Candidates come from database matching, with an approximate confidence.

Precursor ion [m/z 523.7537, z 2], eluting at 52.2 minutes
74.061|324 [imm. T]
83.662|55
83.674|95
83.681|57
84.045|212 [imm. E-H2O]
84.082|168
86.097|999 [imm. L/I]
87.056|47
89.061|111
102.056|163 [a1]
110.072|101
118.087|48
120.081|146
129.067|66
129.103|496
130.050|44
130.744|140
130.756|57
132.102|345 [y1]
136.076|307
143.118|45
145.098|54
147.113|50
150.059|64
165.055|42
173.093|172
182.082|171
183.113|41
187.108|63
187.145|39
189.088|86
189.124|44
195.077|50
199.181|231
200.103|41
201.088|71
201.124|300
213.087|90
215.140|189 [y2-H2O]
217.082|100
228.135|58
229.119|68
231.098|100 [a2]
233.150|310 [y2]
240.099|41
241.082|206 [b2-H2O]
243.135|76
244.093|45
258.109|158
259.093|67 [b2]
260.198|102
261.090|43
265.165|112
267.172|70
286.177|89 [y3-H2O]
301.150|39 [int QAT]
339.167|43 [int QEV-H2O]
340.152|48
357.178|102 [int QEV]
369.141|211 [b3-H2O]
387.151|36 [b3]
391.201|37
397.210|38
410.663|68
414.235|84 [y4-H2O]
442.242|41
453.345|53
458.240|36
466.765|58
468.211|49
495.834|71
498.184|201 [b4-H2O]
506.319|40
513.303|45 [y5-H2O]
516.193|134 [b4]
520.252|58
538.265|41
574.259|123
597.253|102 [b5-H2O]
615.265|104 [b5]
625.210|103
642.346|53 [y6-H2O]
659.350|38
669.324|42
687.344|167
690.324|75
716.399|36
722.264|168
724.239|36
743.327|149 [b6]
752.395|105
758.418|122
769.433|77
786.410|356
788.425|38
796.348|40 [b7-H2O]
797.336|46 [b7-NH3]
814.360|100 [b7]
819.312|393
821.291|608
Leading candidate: EEQEVQATL, probability 99%
Chemical formula: C43H71N11O19
Monoisotopic mass: 1045.4928 Da
Error: +0.1 ppm
Intensity explained: 37%
Cleavages seen: 7 of 8
Taxon: Homo sapiens
Neutral mass: 1045.493 Da

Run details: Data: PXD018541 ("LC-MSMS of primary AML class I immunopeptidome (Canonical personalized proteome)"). The sample was sourced from Homo sapiens. Sample conditions: material: xenograft tumor from NSG mouse; clinical group: acute myeloid leukemia; extract: MHC class I peptides. The workflow contained no protease digestion step. Data acquired on Q Exactive HF.